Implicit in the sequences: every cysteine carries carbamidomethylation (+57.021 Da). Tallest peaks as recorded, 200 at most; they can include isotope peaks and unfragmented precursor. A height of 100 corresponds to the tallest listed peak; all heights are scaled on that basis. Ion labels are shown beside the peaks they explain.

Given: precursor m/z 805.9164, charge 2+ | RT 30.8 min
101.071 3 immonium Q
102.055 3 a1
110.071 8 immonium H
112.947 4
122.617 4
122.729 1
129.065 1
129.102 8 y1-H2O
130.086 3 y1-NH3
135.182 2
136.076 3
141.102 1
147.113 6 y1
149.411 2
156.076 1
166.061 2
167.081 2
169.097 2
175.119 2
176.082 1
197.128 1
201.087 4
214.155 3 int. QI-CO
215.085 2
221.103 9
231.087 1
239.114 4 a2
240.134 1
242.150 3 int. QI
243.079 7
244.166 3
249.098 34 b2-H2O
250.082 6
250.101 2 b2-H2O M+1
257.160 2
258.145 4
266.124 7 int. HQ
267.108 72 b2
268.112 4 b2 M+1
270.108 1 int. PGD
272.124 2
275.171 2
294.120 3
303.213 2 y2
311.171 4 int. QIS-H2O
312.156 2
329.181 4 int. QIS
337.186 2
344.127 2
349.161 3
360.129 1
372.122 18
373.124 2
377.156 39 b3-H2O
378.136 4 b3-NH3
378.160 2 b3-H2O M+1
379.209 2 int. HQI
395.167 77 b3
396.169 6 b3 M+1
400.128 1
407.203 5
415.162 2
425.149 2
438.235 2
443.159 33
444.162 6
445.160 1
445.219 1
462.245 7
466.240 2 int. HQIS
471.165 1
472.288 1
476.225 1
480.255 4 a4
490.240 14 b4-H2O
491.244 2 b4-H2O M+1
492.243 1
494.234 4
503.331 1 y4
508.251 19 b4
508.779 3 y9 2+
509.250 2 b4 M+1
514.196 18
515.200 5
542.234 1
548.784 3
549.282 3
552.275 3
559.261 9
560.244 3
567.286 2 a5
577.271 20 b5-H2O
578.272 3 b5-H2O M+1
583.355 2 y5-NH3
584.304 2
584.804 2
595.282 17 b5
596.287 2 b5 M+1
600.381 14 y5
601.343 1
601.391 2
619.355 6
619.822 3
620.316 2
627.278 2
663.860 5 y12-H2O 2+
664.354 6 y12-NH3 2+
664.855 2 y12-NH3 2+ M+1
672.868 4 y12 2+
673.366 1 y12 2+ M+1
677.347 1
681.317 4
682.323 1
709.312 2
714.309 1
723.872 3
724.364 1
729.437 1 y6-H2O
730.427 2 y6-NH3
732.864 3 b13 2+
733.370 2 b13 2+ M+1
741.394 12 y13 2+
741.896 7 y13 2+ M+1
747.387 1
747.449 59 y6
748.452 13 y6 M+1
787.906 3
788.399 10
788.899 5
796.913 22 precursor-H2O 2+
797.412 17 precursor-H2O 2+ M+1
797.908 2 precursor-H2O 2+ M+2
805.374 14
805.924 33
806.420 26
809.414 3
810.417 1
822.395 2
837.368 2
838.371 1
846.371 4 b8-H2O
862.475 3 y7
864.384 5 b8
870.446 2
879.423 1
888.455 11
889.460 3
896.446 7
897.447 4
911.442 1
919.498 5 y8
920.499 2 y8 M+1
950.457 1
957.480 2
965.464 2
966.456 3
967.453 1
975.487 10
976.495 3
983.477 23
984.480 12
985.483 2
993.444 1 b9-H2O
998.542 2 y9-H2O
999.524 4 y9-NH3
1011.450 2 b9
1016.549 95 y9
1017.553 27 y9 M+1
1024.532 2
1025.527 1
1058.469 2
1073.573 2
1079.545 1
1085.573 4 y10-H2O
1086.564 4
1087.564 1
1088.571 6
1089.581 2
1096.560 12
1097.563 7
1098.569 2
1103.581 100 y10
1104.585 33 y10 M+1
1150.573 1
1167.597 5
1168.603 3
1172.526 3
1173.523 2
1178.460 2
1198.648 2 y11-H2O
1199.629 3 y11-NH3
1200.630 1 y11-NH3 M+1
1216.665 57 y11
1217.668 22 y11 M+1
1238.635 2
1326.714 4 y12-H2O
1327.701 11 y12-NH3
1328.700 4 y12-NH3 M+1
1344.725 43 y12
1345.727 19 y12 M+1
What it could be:
- EHQISPGDFPSLRK: 0.99
Elemental formula: C71H111N21O22
Error: -1.9 ppm
Cleavages seen: 12 of 13
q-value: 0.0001
Species: Homo sapiens
Neutral mass: 1609.818 Da

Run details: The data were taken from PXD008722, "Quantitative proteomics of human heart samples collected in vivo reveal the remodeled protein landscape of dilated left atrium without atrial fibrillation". The sample under study is from Homo sapiens. Experimental condition: material: right atrium biopsy; clinical group: mitral valve regurgitation; fraction: 2. Enzyme used for proteolysis: trypsin. MS2 spectra: HCD, acquired on Q Exactive.